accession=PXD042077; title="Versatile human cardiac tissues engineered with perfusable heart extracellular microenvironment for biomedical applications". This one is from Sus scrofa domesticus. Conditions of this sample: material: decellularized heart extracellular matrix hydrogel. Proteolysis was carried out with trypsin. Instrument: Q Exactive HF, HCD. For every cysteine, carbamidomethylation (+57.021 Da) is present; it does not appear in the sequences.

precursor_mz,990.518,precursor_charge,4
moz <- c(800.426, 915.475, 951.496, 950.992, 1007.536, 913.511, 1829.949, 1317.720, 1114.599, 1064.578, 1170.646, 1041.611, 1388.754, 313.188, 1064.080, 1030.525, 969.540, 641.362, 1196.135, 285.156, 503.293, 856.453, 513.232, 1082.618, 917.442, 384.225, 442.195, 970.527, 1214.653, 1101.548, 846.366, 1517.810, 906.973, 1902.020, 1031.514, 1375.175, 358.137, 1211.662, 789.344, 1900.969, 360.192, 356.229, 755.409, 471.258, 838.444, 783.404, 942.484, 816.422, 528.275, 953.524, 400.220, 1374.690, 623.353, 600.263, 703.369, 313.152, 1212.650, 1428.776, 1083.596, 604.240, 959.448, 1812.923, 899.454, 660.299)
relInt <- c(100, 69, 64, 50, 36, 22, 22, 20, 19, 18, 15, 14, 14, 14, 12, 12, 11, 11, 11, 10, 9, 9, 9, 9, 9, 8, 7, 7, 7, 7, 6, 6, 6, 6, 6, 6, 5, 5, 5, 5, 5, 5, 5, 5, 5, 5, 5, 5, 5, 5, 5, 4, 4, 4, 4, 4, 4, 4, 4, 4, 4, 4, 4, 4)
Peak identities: 285.16 int(GLN); 313.15 int(PTN); 313.19 b4; 356.23 a5; 358.14 int(GDGQ); 384.23 b5; 442.20 int(PTNE); 471.26 b6; 503.29 y4; 513.23 int(PTNEA); 528.28 b7; 623.35 b8-H2O; 641.36 b8; 660.30 int(PTNEAF); 703.37 y6; 755.41 b9; 783.40 y7-NH3; 800.43 y7; 816.42 y14²⁺; 838.44 b10-H2O; 856.45 b10; 906.97 y16-NH3²⁺; 913.51 y8; 915.48 y16²⁺; 942.48 y17-NH3²⁺; 950.99 y17²⁺; 951.50 y17²⁺ 13C; 969.54 b11; 1007.54 y18²⁺; 1041.61 y9; 1064.08 y19²⁺; 1064.58 y19²⁺ 13C; 1082.62 b12; 1114.60 y20²⁺; 1170.65 y10; 1196.14 y21²⁺; 1211.66 b13; 1317.72 y11; 1374.69 y25²⁺; 1388.75 y12; 1517.81 y13; 1812.92 y16-NH3; 1829.95 y16; 1900.97 y17
Peptide matches:
#1 AAVAASGLNTLLEGDGQYTLLAPTNEAFEKIPAETLNR, 99%
Formula: C174H280N46O59
Calculated mass: 3958.0324 Da
Cleavages seen: 26 of 37
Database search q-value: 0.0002
Residues the ladder does not order: A1-A4, G14-Q17, P23-T24, A33-E34, T35-R38